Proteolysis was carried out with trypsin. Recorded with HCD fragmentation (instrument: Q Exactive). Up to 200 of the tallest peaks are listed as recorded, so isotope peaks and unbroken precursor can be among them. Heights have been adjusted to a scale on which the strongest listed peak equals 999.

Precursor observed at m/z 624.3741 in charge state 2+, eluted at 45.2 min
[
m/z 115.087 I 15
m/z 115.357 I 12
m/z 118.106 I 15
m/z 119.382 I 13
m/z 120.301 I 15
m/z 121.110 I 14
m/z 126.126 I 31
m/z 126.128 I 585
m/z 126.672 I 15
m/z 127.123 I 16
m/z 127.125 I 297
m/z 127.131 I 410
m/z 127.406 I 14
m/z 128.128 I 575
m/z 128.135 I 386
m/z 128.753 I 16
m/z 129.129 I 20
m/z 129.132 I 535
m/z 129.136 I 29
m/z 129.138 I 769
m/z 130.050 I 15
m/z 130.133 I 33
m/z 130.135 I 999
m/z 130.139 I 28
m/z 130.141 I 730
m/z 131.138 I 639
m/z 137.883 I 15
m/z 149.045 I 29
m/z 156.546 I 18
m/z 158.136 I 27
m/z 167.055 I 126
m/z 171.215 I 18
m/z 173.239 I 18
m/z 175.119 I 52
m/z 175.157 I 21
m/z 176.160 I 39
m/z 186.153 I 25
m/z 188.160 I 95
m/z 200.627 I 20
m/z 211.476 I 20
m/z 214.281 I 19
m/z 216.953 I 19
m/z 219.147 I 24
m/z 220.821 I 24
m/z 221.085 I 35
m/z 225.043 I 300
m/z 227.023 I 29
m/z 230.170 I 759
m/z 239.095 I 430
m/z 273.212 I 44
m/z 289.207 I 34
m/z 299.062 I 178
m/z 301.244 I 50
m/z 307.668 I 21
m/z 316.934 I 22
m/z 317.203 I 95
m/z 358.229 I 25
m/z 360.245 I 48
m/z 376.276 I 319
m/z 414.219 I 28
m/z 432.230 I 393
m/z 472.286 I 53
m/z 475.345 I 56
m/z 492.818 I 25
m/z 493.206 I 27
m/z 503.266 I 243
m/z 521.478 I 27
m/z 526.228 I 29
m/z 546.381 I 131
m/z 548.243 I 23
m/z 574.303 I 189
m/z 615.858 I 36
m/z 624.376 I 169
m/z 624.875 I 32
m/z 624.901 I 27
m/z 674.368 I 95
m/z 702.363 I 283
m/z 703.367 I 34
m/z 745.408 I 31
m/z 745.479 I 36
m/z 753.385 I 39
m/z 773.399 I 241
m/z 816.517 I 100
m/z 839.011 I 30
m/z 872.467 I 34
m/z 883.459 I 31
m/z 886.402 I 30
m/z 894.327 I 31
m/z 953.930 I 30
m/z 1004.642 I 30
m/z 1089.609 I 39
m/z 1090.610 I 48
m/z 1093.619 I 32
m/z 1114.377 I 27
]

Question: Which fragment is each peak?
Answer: reporter ion = 126.126, reporter ion = 126.128, reporter ion = 127.123, reporter ion = 127.125, reporter ion = 127.131, reporter ion = 128.128, reporter ion = 128.135, reporter ion = 129.129, reporter ion = 129.132, reporter ion = 129.136, reporter ion = 129.138, reporter ion = 130.133, reporter ion = 130.135, reporter ion = 130.139, reporter ion = 130.141, reporter ion = 131.138, cleaved tag = 230.170, a1 = 289.207, b1 = 317.203, y1 = 376.276, b2-18 = 414.219, b2 = 432.230, y2 = 475.345, b3 = 503.266, y3 = 546.381, b4 = 574.303, p-17^2 = 615.858, p^2 = 624.376, p^2 iso1 = 624.875, a5 = 674.368, b5 = 702.363, b5 iso1 = 703.367, a6 = 745.408, y5 = 745.479, b6 = 773.399, y6 = 816.517, b7 = 872.467

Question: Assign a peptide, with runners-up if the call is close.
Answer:
- (tmt)-SDAAQAVK(tmt) (confidence 99%)

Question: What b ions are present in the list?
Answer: b1, b2, b3, b4, b5, b6 and b7.